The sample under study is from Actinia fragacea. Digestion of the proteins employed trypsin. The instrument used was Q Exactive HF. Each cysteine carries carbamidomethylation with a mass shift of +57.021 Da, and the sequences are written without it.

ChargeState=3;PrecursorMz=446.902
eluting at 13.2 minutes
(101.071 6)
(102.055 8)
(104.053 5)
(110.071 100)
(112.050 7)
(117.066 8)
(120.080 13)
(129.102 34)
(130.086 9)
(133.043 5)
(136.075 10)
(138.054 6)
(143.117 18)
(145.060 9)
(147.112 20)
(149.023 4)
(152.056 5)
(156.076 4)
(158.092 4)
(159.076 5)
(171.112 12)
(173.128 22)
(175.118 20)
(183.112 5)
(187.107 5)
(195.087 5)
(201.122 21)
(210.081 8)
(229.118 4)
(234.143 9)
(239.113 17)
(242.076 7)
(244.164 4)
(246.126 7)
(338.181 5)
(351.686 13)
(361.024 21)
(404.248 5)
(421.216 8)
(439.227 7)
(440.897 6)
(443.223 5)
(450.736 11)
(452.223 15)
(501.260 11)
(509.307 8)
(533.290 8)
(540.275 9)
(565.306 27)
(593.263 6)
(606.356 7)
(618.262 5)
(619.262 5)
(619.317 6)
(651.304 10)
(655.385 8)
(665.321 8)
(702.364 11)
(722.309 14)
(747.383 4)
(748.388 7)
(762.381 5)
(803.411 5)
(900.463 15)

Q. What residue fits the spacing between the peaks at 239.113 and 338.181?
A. Gap 99.068: valine (V), residue mass 99.068.

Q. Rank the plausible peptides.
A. HTVTPTHINYR
Confidence: 99%

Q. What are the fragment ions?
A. 110.071: immonium H | 136.075: immonium Y | 158.092: y1-NH3 | 173.128: internal-TV-CO | 175.118: y1 | 183.112: internal-TV-H2O | 201.122: internal-TV | 239.113: b2 | 338.181: b3 | 351.686: y5 2+ | 421.216: b4-H2O | 439.227: b4 | 440.897: parent-H2O 3+ | 450.736: y7 2+ | 452.223: y3 | 501.260: b9 2+ | 565.306: y4 | 619.317: b6-H2O | 702.364: y5 | 803.411: y6 | 900.463: y7

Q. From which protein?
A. S-methyl-5'-thioadenosine phosphorylase (LOC116299159, A0A6P8I522, Actinia tenebrosa), residues 61 to 71.

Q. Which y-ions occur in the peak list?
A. y1, y3, y4, y5, y6 and y7.

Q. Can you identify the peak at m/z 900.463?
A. m/z: 900.463 | Ion: y7 | Description: the last 7 residues (PTHINYR), charge 1+